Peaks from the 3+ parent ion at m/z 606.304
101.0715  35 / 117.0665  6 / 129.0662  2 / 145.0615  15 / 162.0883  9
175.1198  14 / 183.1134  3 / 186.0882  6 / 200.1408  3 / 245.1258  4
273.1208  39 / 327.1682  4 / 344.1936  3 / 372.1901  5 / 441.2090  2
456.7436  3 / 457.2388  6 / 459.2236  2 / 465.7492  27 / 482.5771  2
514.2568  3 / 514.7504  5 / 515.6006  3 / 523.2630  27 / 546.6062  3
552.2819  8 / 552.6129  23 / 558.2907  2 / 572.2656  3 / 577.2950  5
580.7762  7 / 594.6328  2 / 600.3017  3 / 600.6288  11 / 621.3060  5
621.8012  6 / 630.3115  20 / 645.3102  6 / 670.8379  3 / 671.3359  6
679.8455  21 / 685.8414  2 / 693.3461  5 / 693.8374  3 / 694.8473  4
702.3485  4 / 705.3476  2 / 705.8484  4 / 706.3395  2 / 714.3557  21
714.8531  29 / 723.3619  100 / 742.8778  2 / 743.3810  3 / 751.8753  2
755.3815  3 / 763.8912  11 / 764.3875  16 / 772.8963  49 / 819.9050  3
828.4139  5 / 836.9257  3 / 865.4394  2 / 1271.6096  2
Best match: SGQVSVVDDQGRERER
Probability correct: 0.99
Calculated mass: 1815.8824 Da | Observed mass: 1815.890 Da | Residues the ladder does not order: Q10-E15
Peak assignments: 723.3619 -> y12^2, 772.8963 -> y13^2, 273.1208 -> b3, 101.0715 -> imm. Q, 714.8531 -> y12-NH3^2, 465.7492 -> y7^2, 523.2630 -> y8^2, 714.3557 -> y12-H2O^2, 679.8455 -> y11^2, 630.3115 -> y10^2, 764.3875 -> y13-NH3^2, 145.0615 -> b2, 175.1198 -> y1, 763.8912 -> y13-H2O^2, 600.6288 -> prec-NH3^3, 580.7762 -> y9^2, 457.2388 -> y7-NH3^2, 621.8012 -> y10-NH3^2, 186.0882 -> int(GQ), 117.0665 -> a2, 671.3359 -> y11-NH3^2, 372.1901 -> b4, 621.3060 -> y10-H2O^2, 577.2950 -> y15^3, 514.7504 -> y8-NH3^2, 828.4139 -> y14-NH3^2, 245.1258 -> a3, 344.1936 -> a4, 572.2656 -> y9-NH3^2, 836.9257 -> y14^2, 600.3017 -> prec-H2O^3, 456.7436 -> y7-H2O^2, 670.8379 -> y11-H2O^2, 514.2568 -> y8-H2O^2, 515.6006 -> y13^3, 558.2907 -> b6, 865.4394 -> y15^2, 441.2090 -> b5-H2O, 459.2236 -> b5

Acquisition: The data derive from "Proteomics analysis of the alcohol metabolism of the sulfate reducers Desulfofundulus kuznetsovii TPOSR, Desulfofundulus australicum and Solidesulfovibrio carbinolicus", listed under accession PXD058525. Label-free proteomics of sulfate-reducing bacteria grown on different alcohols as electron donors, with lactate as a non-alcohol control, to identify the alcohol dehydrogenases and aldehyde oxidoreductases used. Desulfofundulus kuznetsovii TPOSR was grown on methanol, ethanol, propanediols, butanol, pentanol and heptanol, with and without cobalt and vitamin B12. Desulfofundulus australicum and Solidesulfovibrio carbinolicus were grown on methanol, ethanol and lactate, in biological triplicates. Sample conditions: material: cells; genotype: wild type; treatment: electron donor: ethanol; dose: 20 mM; medium: sulfate basal medium with cobalt and vitamin B12; time: mid-exponential phase. For digestion, trypsin was used. These are HCD spectra acquired on Orbitrap Exploris 480.